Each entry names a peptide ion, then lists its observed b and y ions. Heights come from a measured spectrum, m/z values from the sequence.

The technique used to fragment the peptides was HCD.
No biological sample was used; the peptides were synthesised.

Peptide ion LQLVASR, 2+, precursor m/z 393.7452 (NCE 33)
[175.119]=45 "y1+"
[242.150]=30 "b2+"
[333.188]=19 "y3+"
[432.257]=32 "y4+"
[545.341]=100 "y5+"
[673.399]=19 "y6+"

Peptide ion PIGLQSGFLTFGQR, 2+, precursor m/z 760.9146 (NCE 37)
[175.119]=22 "y1+"
[211.144]=39 "b2+"
[268.166]=100 "b3+"
[303.178]=3 "y2+"
[360.199]=13 "y3+"
[381.250]=15 "b4+"
[507.267]=15 "y4+"
[509.308]=5 "b5+"
[596.340]=1 "b6+"
[608.315]=23 "y5+"
[721.399]=20 "y6+"
[800.430]=1 "b8+"
[868.468]=13 "y7+"
[925.489]=36 "y8+"
[1012.521]=76 "y9+"
[1140.580]=50 "y10+"
[1253.664]=12 "y11+"
[1310.685]=81 "y12+"
[1423.769]=10 "y13+"

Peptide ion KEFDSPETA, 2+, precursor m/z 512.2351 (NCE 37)
[191.103]=100 "y2+"
[258.145]=11 "b2+"
[405.213]=18 "b3+"
[417.198]=8 "y4+"
[504.230]=2 "y5+"
[520.240]=27 "b4+"
[607.272]=80 "b5+"
[704.325]=7 "b6+"
[833.368]=52 "b7+"
[934.415]=3 "b8+"

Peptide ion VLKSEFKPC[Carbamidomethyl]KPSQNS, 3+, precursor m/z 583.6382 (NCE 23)
[213.160]=20 "b2+"
[220.093]=6 "y2+"
[428.287]=4 "b4+"
[459.211]=18 "y8++"
[532.236]=4 "y5+"
[545.292]=4 "b9++"
[557.329]=7 "b5+"
[596.793]=12 "y10++"
[661.314]=5 "y11++"
[704.398]=6 "b6+"
[704.830]=81 "y12++"
[765.411]=8 "b13++"
[768.877]=100 "y13++"
[825.419]=16 "y14++"
[832.493]=8 "b7+"
[917.415]=17 "y8+"